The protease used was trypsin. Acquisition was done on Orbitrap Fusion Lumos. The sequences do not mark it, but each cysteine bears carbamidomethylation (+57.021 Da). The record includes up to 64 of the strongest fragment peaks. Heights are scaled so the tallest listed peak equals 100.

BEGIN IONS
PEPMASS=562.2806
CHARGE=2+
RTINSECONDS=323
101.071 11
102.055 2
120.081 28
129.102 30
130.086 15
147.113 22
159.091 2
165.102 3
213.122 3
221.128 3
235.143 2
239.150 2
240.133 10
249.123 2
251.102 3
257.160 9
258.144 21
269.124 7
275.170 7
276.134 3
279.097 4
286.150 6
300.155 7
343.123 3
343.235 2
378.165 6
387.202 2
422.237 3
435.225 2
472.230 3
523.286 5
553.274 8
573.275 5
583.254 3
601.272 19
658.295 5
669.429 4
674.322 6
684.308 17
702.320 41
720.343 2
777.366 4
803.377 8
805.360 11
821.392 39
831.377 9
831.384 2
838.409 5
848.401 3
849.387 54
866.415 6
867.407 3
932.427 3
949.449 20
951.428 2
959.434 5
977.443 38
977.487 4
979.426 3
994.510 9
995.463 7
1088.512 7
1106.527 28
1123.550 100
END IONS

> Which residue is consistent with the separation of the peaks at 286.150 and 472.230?
The gap is 186.080, which matches tryptophan (W), residue mass 186.079.

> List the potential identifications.
#1 ERWETFQK 99%

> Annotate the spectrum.
101.071 Q immonium, 102.055 a1, 120.081 F immonium, 129.102 y1-H2O, 130.086 y1-NH3, 147.113 y1, 159.091 W immonium, 221.128 internal TF-CO, 249.123 internal TF, 257.160 y2-H2O, 258.144 y2-NH3, 269.124 b2-NH3, 275.170 y2, 276.134 internal FQ, 286.150 b2, 378.165 internal ETF, 422.237 y3, 472.230 b3, 523.286 y4, 553.274 p-H2O++, 573.275 a4, 601.272 b4, 674.322 a5, 684.308 b5-H2O, 702.320 b5, 821.392 a6, 831.377 b6-H2O, 838.409 y6, 849.387 b6, 949.449 a7, 959.434 b7-H2O, 977.443 b7, 977.487 y7-NH3, 994.510 y7, 1123.550 p

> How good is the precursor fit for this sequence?
The mass error is +0.7 ppm, as the calculated m/z is 562.2802.

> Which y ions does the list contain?
y1, y2, y3, y4, y6 and y7.